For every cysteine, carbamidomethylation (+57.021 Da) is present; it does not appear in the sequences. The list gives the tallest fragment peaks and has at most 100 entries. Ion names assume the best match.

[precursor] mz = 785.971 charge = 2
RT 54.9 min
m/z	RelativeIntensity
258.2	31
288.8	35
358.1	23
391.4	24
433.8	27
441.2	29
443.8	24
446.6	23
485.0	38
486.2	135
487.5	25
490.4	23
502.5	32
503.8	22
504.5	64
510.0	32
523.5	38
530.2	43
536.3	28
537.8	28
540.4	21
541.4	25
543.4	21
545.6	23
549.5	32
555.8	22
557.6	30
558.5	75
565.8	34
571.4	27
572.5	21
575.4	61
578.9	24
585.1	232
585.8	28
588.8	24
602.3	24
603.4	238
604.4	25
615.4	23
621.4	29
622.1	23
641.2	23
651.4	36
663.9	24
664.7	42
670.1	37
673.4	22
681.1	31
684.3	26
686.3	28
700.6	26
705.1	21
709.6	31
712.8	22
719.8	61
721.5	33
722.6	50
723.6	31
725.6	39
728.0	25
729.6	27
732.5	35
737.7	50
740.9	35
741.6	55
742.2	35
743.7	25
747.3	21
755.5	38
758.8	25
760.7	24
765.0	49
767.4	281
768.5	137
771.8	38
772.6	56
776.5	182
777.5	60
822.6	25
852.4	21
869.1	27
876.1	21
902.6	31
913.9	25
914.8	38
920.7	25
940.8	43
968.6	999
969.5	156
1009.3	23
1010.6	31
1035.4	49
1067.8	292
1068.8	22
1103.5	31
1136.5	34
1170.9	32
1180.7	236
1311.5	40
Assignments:
ion	m/z
y4	536.3
y5	673.4
y6	772.6
y8	968.6
y9	1067.8
y10	1180.7
b6	603.4
b5-H2O	486.2
b6-H2O	585.1
a6	575.4
b6 iso1	604.4
y8 iso1	969.5
y9 iso1	1068.8
First choice: TAAFLVPVVHYILK
Conf.: 99%
Close rivals: n/a
PTMs: none
Formula: C78H123N17O17
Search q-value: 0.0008
Protein match: Probable eukaryotic initiation factor 4A (Tb09.211.3510, Q38DF6)
Residues: 340-353
Observed mass: 1569.927 Da

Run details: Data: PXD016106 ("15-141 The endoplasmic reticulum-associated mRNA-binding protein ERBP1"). Origin (species): Trypanosoma brucei. Sample details: material: bloodstream-form cells, affinity-purified protein complexes; extract: tandem affinity purification eluate. The enzyme used for digestion was trypsin. Note that the data were acquired on LTQ Orbitrap with CID fragmentation. Fragment tolerance: 0.5 m/z.